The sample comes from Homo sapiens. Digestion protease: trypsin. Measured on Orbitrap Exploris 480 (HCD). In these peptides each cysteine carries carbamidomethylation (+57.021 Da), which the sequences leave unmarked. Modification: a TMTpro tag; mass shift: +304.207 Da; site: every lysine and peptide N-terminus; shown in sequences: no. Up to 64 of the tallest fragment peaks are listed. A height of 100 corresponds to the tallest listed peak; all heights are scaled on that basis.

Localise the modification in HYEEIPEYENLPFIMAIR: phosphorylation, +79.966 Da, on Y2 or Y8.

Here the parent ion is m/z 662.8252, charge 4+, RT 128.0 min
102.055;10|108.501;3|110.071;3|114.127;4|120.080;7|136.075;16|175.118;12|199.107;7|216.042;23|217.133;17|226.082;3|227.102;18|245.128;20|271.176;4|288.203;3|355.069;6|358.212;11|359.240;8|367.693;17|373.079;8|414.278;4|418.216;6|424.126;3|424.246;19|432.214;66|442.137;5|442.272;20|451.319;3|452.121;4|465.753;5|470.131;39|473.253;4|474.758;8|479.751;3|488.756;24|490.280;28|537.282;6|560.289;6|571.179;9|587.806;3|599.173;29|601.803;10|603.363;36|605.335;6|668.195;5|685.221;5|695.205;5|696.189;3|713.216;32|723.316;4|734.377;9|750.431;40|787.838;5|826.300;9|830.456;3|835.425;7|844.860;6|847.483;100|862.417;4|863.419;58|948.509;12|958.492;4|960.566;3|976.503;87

The site that agrees with b_4(2+) at 432.214, b_4 at 863.419 and b_5 at 976.503 is Y8 and not Y2. Modified at Y8: HYEEIPEY[Phospho]ENLPFIMAIR.

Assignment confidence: high, 99%
Labelled peaks: [(102.055, "imm E"), (110.071, "imm H"), (120.080, "imm F"), (136.075, "imm Y"), (175.118, "y_1"), (199.107, "internal-PE-CO"), (216.042, "imm Y(ph)"), (217.133, "internal-PF-CO"), (227.102, "internal-PE"), (245.128, "internal-PF"), (271.176, "y_2-NH3"), (288.203, "y_2"), (355.069, "internal-EY[Phospho]-H2O"), (358.212, "internal-LPF"), (359.240, "y_3"), (367.693, "b_3(2+)"), (373.079, "internal-EY[Phospho]"), (414.278, "a_1"), (424.246, "y_7(2+)"), (432.214, "b_4(2+)"), (442.272, "b_1"), (452.121, "internal-PEY[Phospho]-H2O"), (470.131, "internal-PEY[Phospho]"), (473.253, "y_4-NH3"), (479.751, "b_5-H2O(2+)"), (488.756, "b_5(2+)"), (490.280, "y_4"), (537.282, "b_6(2+)"), (560.289, "internal-PFIMA"), (599.173, "internal-PEY[Phospho]E"), (601.803, "b_7(2+)"), (603.363, "y_5"), (605.335, "b_2"), (713.216, "internal-PEY[Phospho]EN"), (723.316, "b_8(2+)"), (734.377, "b_3"), (750.431, "y_6"), (787.838, "b_9(2+)"), (826.300, "internal-PEY[Phospho]ENL"), (830.456, "y_7-NH3"), (835.425, "a_4"), (844.860, "b_10(2+)"), (847.483, "y_7"), (863.419, "b_4"), (948.509, "a_5"), (958.492, "b_5-H2O"), (960.566, "y_8"), (976.503, "b_5")]